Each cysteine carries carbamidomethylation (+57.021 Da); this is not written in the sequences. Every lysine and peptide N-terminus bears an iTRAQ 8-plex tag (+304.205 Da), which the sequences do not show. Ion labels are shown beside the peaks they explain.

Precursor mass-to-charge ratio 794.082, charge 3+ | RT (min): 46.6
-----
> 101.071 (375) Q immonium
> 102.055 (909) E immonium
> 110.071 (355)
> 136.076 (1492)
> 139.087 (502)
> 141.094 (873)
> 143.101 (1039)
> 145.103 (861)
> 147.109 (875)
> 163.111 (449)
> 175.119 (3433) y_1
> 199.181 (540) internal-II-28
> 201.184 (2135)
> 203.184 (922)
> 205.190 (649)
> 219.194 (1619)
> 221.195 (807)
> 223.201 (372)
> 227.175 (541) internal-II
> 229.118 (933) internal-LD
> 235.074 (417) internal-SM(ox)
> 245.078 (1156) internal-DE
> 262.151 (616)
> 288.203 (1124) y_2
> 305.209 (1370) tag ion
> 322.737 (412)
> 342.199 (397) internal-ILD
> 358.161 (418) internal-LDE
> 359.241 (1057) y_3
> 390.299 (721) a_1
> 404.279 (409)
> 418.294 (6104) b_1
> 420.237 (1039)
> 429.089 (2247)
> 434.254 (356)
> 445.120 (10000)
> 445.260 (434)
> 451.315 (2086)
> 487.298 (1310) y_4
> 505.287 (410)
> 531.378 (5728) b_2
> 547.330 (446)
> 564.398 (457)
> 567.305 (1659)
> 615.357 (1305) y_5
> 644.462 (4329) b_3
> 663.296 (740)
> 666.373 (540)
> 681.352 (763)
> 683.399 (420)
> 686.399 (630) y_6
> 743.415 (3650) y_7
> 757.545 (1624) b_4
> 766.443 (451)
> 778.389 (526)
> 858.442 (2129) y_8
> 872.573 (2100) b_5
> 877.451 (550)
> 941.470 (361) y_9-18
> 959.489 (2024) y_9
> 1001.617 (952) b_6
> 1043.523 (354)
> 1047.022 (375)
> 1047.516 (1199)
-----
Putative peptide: IIILDEADSM(ox)TDGAQQALR (prob. 0.99)
Modified residues: oxidation on M10
Theoretical neutral mass: 2379.2258 Da
Measured neutral mass: 2379.224 Da
Order not shown by the fragments: A7-M10

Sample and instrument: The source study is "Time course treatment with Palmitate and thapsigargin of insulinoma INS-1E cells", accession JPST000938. The sample originates from Rattus rattus. Sample conditions: material: INS-1E insulinoma cells; strain: INS-1E. Digestion was done with trypsin. The mass spectrometer used was LTQ Orbitrap Velos, with HCD as the fragmentation method.